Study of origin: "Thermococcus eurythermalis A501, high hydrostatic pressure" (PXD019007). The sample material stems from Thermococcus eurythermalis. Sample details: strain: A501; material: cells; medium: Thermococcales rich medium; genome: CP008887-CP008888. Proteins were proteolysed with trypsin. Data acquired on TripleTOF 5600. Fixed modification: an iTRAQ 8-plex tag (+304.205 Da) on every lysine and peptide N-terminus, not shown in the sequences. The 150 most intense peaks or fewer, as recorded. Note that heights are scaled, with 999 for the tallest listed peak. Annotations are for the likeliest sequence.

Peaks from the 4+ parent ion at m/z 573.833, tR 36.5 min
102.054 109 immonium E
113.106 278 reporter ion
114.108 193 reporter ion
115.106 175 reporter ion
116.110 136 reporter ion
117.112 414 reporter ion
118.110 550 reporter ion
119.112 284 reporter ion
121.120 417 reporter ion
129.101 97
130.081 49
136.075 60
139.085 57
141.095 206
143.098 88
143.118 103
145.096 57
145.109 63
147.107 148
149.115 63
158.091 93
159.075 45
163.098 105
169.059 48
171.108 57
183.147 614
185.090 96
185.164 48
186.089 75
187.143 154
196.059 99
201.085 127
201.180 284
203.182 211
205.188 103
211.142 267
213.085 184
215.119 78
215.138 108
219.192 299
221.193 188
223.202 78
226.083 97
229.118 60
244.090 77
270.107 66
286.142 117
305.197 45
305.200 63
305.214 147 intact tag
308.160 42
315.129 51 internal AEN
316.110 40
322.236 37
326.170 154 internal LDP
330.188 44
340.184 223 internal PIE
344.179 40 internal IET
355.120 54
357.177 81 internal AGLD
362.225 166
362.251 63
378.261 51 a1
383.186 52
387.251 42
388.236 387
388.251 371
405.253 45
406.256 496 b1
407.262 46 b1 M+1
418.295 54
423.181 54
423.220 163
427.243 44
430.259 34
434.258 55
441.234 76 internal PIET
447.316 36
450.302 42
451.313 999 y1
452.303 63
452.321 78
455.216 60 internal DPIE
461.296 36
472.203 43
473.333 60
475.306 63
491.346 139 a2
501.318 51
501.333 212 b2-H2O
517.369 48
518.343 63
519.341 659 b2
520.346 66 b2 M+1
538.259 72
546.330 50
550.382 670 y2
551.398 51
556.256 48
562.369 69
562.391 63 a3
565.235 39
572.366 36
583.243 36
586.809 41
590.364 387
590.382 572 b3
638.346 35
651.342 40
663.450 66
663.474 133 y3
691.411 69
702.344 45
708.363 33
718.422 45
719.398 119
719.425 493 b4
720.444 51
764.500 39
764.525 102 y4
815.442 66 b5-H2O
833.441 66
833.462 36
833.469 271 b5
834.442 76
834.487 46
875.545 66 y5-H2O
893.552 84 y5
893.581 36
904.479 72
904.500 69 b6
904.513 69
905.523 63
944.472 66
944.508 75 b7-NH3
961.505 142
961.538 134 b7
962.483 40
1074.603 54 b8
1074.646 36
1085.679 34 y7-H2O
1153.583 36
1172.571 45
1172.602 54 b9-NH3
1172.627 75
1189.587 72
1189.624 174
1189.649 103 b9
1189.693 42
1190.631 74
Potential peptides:
1. TLAENAGLDPIETLVK: 0.99
Chemical formula: C88[13C]14H174N24[15N]2O32
Calculated monoisotopic mass: 2291.3198 Da
Intensity explained: 48%
Bonds covered: 14 of 15
Protein: Thermosome subunit (TEU_00840, A0A097QRA9)